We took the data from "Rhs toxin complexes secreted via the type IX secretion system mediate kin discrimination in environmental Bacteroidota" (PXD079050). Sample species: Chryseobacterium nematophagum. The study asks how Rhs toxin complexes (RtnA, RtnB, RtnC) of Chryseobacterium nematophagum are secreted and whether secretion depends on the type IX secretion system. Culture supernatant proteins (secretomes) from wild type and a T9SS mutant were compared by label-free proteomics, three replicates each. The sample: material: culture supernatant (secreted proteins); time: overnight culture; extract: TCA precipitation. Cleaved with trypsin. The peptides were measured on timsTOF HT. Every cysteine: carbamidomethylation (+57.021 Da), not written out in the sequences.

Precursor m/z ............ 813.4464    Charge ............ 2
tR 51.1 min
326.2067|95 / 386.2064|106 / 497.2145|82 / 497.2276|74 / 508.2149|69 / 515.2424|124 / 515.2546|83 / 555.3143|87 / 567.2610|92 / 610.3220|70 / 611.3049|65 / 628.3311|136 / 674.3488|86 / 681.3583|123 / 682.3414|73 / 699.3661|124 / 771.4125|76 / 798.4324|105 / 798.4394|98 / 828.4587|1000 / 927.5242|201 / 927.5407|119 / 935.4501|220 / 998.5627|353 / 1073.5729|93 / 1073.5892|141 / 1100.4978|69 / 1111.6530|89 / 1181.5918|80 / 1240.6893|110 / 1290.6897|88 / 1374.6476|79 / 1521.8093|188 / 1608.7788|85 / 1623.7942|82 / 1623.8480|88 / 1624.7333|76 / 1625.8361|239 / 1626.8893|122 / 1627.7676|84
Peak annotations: 828.4587 is y8, 998.5627 is y10, 927.5242 is y9, 1521.8093 is y15-NH3, 628.3311 is b6, 515.2424 is b5, 699.3661 is b7, 681.3583 is b7-H2O, 1240.6893 is y12, 386.2064 is b4, 798.4324 is b8, 1111.6530 is y11, 682.3414 is b7-NH3, 610.3220 is b6-H2O, 611.3049 is b6-NH3
Possible identities: {"SANIEIAVPDISLAGR": "90%"}
Calculated monoisotopic mass: 1624.8784 Da; Precursor error: -0.1 ppm; Matched intensity: 53%; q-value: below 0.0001; Observed mass: 1624.878 Da